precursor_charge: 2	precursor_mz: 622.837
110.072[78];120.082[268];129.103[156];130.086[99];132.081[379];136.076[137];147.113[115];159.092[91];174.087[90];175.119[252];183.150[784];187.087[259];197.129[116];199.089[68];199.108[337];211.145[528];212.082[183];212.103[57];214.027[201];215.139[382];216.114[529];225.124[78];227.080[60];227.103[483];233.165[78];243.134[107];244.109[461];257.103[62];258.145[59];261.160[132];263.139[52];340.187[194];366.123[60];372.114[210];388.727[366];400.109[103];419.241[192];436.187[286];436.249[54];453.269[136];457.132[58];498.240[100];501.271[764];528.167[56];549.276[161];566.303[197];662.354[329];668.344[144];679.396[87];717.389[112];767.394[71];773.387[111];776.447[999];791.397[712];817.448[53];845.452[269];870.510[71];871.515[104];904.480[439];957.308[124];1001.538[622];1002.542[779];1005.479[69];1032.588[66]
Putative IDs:
#1 ELPEPLFPFR: 99%
Modifications: none
Calculated monoisotopic mass: 1243.6601 Da
Explained intensity: 25%
Bond coverage: 6 of 9
Stretches of unproven order: E1-L2, L6-F7, P8-F9
Peak assignments:
y1 175.12
y3 419.24
y5 679.40
y6 776.45
y6²⁺ 388.73
y8 1002.54
b2 243.13
b3 340.19
b2-H2O 225.12
a2 215.14
Imm-F 120.08
Further peaks fit a co-eluting peptide: GWPLELLC[+57.0215]EK, 2+, precursor 622.82. Ions: y1 147.11, b2 244.11, y3 436.19, y5 662.35, y6 791.40, y7 904.48, y8 1001.54

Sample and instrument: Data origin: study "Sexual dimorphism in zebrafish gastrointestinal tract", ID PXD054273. The origin of the sample is Danio rerio. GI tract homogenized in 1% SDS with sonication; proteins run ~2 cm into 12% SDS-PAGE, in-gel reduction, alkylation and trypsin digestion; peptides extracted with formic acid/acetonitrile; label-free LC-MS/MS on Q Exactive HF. Proteolysis was carried out with trypsin. The instrument was Q Exactive HF, and the fragmentation method was HCD.